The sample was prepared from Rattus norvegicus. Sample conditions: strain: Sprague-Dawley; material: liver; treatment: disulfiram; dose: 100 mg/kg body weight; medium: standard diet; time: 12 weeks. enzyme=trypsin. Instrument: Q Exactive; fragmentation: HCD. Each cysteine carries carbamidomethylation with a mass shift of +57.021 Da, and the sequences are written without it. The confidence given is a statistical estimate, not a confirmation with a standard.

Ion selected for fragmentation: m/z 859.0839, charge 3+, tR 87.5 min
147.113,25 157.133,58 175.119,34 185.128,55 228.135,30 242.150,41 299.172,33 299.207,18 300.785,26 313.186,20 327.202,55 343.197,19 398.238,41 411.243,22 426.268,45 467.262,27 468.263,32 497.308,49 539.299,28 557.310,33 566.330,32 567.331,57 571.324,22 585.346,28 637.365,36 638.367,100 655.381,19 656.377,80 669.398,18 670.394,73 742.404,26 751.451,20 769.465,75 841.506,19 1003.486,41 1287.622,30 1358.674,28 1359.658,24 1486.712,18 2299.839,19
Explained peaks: 157.133 -> a2 | 185.128 -> b2 | 1003.486 -> y8 | 242.150 -> b3 | 175.119 -> y1 | 1287.622 -> y12 | 228.135 -> internal GGI | 1358.674 -> y13 | 313.186 -> b4 | 1486.712 -> y14
Peptide call: LAGATYM[Oxidation]DIHQAGGGINFTVEHTR
Certainty: probable
Formula: C111H171N33O36S | Share of listed intensity explained: 24% | Backbone bonds with an ion: 8 of 23 | Residues the ladder does not order: L1-A2, T5-H10, G13-I16, N17-T23